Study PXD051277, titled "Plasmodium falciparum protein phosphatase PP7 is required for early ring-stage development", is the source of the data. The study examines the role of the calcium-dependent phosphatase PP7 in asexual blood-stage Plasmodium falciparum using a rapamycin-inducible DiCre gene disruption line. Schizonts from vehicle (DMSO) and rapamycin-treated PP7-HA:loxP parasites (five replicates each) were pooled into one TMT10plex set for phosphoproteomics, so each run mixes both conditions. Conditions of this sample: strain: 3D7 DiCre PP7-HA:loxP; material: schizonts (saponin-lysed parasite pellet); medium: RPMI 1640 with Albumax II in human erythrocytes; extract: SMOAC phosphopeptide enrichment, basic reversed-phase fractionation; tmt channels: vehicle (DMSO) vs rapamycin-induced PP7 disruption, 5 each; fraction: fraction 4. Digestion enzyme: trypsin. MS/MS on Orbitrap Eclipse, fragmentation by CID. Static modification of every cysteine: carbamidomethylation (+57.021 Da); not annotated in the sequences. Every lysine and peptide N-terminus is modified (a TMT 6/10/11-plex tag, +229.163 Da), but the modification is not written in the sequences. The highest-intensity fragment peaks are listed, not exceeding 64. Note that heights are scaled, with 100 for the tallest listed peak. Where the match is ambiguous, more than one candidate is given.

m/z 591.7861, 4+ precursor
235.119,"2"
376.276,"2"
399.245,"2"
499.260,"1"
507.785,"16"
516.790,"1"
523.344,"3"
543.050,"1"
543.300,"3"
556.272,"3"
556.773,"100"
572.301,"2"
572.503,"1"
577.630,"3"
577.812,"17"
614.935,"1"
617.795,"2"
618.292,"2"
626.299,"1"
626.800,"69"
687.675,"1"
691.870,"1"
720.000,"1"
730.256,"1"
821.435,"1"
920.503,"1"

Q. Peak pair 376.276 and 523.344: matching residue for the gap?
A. Difference 147.068, in line with phenylalanine (F) (residue mass 147.068).

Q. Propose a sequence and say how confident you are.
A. S[Phospho]KQDDPHVS[Phospho]NDFK (confident)

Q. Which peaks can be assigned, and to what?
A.
376.276 y1
523.344 y2
626.800 y8++
499.260 b4++
556.773 b5++
821.435 y5-H3PO4
920.503 y6-H3PO4
577.812 y8-H3PO4++
617.795 y8-H2O++
618.292 y8-NH3++
507.785 b5-H3PO4++
235.119 int PH
730.256 int PHVS[Phospho]ND

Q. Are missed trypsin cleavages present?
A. Yes; the enzyme missed 1, after K2.

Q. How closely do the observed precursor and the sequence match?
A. Theoretical m/z = 591.7865, thus error = -0.7 ppm.

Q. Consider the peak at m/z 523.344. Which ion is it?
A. The peak at m/z 523.344 belongs to y2, i.e. the last 2 residues (FK), charge 1+.